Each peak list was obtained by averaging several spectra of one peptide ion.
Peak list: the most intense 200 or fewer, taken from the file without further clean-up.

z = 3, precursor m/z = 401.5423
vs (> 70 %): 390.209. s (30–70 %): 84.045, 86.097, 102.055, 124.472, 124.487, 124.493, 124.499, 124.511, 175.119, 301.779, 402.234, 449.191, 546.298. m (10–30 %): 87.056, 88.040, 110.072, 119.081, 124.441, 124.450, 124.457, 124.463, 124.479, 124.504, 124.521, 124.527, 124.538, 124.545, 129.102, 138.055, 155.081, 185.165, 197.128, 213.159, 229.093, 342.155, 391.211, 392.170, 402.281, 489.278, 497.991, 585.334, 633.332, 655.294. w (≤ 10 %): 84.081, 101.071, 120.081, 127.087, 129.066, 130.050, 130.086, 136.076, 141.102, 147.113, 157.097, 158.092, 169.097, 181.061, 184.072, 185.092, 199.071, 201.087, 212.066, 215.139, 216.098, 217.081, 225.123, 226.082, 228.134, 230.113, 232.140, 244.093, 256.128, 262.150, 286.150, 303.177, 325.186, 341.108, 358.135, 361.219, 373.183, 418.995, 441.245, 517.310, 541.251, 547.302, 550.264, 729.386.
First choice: VLNNESGVSQR, near certain
Order taken from the database: V1-L2
Peak identities: 175.119 is y1 | 303.177 is y2 | 390.209 is y3 | 489.278 is y4 | 546.298 is y5 | 633.332 is y6 | 213.159 is b2 | 441.245 is b4 | 158.092 is y1-NH3 | 286.150 is y2-NH3 | 373.183 is y3-NH3 | 185.165 is a2 | 358.135 is internal NNE | 84.045 is E-H2O immonium | 86.097 is L/I immonium | 87.056 is N immonium | 101.071 is Q immonium | 102.055 is E immonium | 391.211 is y3 13C | 547.302 is y5 13C

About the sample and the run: The origin of the sample is Escherichia coli. Fragmentation used: HCD.